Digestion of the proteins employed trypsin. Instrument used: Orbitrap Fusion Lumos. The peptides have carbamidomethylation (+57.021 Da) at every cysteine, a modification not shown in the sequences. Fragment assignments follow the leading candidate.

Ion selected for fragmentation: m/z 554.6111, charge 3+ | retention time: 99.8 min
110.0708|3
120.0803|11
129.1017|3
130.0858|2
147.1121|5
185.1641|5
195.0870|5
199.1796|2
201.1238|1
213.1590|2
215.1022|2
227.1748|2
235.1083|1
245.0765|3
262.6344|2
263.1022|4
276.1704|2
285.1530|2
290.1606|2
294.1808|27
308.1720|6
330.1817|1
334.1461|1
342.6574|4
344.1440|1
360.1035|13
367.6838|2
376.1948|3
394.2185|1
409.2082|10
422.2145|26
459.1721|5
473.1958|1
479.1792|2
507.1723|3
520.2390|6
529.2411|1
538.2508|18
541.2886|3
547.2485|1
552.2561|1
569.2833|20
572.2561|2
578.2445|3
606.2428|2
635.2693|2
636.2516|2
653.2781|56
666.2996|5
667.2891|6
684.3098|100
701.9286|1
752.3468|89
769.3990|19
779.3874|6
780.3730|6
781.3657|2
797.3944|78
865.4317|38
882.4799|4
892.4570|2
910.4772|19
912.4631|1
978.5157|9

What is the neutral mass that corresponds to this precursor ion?
1660.811 Da [(m/z − 1.00728) × 3].

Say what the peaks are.
- 147.1121: y1 +K
- 294.1808: y2 +F
- 409.2082: y3 +D
- 538.2508: y4 +E
- 653.2781: y5 +D
- 752.3468: y6 +V
- 865.4317: y7 +L
- 978.5157: y8 +L
- 195.0870: b2 +HG
- 308.1720: b3 +L
- 422.2145: b4 +N
- 569.2833: b5 +F
- 684.3098: b6 +D
- 342.6574: b6(2+)
- 797.3944: b7 +L
- 910.4772: b8 +L
- 129.1017: y1-H2O
- 130.0858: y1-NH3
- 276.1704: y2-H2O
- 520.2390: y4-H2O
- 635.2693: y5-H2O
- 636.2516: y5-NH3
- 290.1606: b3-H2O
- 552.2561: b5-NH3
- 666.2996: b6-H2O
- 667.2891: b6-NH3
- 334.1461: b6-NH3(2+)
- 779.3874: b7-H2O
- 780.3730: b7-NH3
- 394.2185: a4
- 541.2886: a5
- 769.3990: a7
- 882.4799: a8
- 185.1641: internal-LV-CO
- 199.1796: internal-LL-CO
- 213.1590: internal-LV
- 215.1022: internal-VD
- 227.1748: internal-LL
- 235.1083: internal-FD-CO
- 245.0765: internal-DE
- 263.1022: internal-FD
- 344.1440: internal-VDE
- 360.1035: internal-DED
- 459.1721: internal-VDED
- 507.1723: internal-DEDF
- 110.0708: immonium H
- 120.0803: immonium F

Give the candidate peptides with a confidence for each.
HGLNFDLLVDEDFK 99%

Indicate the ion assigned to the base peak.
m/z 684.3098, ion b6, the first 6 residues (HGLNFD), charge 1+.